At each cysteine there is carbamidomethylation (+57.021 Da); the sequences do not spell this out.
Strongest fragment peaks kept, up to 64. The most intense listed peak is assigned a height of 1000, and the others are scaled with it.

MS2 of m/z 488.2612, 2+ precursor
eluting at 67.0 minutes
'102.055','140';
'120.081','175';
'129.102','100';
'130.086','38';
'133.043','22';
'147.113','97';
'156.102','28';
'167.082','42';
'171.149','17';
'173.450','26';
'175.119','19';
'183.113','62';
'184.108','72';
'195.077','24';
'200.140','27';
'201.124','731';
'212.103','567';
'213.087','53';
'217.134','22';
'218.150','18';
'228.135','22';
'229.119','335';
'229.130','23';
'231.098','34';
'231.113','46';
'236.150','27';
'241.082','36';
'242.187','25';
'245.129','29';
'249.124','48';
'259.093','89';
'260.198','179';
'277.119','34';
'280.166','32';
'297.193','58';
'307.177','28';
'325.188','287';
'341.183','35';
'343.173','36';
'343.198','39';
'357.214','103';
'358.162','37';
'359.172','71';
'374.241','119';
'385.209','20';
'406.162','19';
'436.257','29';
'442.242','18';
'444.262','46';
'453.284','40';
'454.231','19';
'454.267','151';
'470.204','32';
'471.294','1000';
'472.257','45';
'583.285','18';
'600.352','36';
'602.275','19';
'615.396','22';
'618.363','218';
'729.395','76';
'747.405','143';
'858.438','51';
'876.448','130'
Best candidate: VEEFPNLK, probability 99%
Modifications: none
Formula: C45H70N10O14
Calculated monoisotopic mass: 974.5073 Da
Mass error: +0.6 ppm
Share of listed intensity explained: 86%
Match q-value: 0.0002
Protein match: Peptidase T (pepT, P58794)
Protein positions: 119-126
Species: Fusobacterium nucleatum
Order taken from the database: none
What each peak is: y4 = 471.294; a2 = 201.124; int PN = 212.103; b2 = 229.119; int PNL = 325.188; y5 = 618.363; y2 = 260.198; F immonium = 120.081; y4-NH3 = 454.267; y6 = 747.405; E immonium = 102.055; y7 = 876.448; y3 = 374.241; y3-NH3 = 357.214; y1-H2O = 129.102; y1 = 147.113; int EE = 259.093; y6-H2O = 729.395; int PN-CO = 184.108; int FPN = 359.172; y7-H2O = 858.438; int EF-CO = 249.124; int FPNL = 472.257; y4-H2O = 453.284; y1-NH3 = 130.086; b3 = 358.162; int EE-H2O = 241.082; int EF = 277.119; int EE-CO = 231.098; int FP = 245.129; int NL-CO = 200.140; y4++ = 236.150; y2-H2O = 242.187; int FP-CO = 217.134; int NL = 228.135; int EEF = 406.162

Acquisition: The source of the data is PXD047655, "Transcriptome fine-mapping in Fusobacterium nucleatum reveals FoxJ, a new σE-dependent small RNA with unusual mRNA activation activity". The sample under study is from Fusobacterium nucleatum subsp. nucleatum ATCC 23726. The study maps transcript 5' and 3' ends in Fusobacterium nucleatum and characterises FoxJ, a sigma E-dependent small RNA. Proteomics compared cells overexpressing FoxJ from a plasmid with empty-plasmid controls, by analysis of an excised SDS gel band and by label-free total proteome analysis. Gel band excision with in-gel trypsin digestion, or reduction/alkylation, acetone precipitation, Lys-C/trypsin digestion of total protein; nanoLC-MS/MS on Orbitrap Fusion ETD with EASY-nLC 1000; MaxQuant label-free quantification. Sample conditions: strain: ATCC 23726; material: cells; genome: NZ_CP028109.1. The protease here was trypsin. Spectra were acquired by HCD fragmentation; the instrument was Orbitrap Fusion.